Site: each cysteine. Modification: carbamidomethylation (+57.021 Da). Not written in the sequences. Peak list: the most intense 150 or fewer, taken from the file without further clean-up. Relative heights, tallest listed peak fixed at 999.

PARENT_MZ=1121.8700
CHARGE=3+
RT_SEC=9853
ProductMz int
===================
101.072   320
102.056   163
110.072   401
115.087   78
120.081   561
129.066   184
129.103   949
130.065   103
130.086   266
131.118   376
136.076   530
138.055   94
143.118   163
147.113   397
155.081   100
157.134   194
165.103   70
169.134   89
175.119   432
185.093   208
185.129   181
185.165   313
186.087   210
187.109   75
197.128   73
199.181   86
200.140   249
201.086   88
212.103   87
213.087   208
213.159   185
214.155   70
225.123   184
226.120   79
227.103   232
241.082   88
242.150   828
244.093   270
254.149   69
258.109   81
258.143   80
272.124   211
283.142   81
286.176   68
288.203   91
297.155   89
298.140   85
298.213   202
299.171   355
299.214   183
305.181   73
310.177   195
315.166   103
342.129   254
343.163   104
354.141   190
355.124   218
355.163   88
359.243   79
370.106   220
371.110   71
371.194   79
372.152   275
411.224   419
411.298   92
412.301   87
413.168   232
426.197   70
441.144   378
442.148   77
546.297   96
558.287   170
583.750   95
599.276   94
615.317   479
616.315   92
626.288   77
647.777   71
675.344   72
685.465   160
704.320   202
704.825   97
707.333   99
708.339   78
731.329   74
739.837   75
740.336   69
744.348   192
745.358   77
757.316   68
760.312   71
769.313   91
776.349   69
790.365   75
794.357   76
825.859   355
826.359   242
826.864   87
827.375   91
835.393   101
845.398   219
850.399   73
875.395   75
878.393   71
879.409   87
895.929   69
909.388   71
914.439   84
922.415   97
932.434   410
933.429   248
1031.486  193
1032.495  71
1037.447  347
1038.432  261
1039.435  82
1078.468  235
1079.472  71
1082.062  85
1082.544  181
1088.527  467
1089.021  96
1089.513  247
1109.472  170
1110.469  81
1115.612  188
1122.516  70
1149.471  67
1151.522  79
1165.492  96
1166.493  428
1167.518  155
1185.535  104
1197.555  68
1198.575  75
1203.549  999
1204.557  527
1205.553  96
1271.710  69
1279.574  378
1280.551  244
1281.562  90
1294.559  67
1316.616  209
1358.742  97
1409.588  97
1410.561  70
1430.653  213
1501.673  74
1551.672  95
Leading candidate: IQEDSPAHCAGLQAGDVLANIN[Deamidated]GVSTEGFTYK - very strong, 98%
Modifications: deamidation on N22; Monoisotopic mass: 3362.5725 Da; Error: +4.7 ppm; Explained intensity: 61%; Bonds covered: 24 of 31; Protein: Cytohesin-interacting protein (CYTIP, O60759); Protein positions: 114-145; Taxon: Homo sapiens
Annotated peaks: imm. Q at 101.072, imm. E at 102.056, imm. H at 110.072, imm. F at 120.081, int(AG) at 129.066, y1-18 at 129.103, y1-17 at 130.086, imm. Y at 136.076, y1 at 147.113, int(LA-28) at 157.134, int(SP) at 185.093, int(LA) at 185.129, int(VL-28) at 185.165, int(AN) at 186.087, int(VS) at 187.109, int(VL) at 213.159, a2 at 214.155, b2-17 at 225.123, b2 at 242.150, int(AGD) at 244.093, int(QE) at 258.109, int(GDV) at 272.124, int(GLQ) at 299.171, y2 at 310.177, int(NIN[Deamidated]) at 343.163, b3 at 371.194, int(QAGD) at 372.152, y3 at 411.224, y4 at 558.287, b11^2+ at 583.750, y5 at 615.317, y5 iso1 at 616.315, b13^2+ at 704.320, b13^2+ iso1 at 704.825, y13-17^2+ at 707.333, b14-17^2+ at 731.329, b14^2+ at 739.837, b14^2+ iso1 at 740.336, y6 at 744.348, y6 iso1 at 745.358, b16^2+ at 825.859, b16^2+ iso1 at 826.359, b16^2+ iso2 at 826.864, y7 at 845.398, b17^2+ at 875.395, b8 at 878.393, y8-18 at 914.439, y8 at 932.434, y8 iso1 at 933.429, y9 at 1031.486, y9 iso1 at 1032.495, b9 at 1038.432, b9 iso1 at 1039.435, y10 at 1088.527, b10 at 1109.472, b10 iso1 at 1110.469, b11-17 at 1149.471, b11 at 1166.493, y11-18 at 1185.535, y11 at 1203.549, y11 iso1 at 1204.557, y11 iso2 at 1205.553, b12 at 1279.574, y12 at 1316.616, y13 at 1430.653

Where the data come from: Species sampled: Homo sapiens. Sample conditions: material: peripheral blood mononuclear cells; treatment: untreated control; extract: cytoplasmic proteins; method: LC-MS/MS, Q Exactive. Proteolysis was carried out with trypsin. Note that fragmentation was by HCD.